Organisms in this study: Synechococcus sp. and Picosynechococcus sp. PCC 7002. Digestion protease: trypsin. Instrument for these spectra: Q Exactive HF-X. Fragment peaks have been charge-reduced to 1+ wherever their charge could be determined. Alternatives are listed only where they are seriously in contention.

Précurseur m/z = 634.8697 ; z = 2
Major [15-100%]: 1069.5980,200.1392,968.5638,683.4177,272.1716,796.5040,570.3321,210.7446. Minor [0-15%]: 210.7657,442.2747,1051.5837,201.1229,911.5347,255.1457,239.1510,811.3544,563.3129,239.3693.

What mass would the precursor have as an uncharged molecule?
A neutral mass of 1267.725 Da follows from (m/z − 1.00728) × 2.

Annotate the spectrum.
ion	m/z
y2 +PR	272.1716
y4 +GL	442.2747
y5 +Q	570.3321
y6 +I	683.4177
y7 +I	796.5040
y8 +D	911.5347
y9 +G	968.5638
y10 +T	1069.5980
b2 +AK	200.1392
y2-NH3	255.1457
y10-H2O	1051.5837

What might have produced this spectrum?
{"AKTGDIIQGLPR": "very high"}

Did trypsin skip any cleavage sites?
Yes: after K2 (1 in all).

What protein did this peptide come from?
DNA-directed RNA polymerase subunit beta' (rpoC2, B1XHW1, Picosynechococcus sp.), residues 982 to 993 (not unique: other genes encoding it, 1).

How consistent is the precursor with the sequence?
We calculate m/z 634.8697, so the error is 0.0 ppm.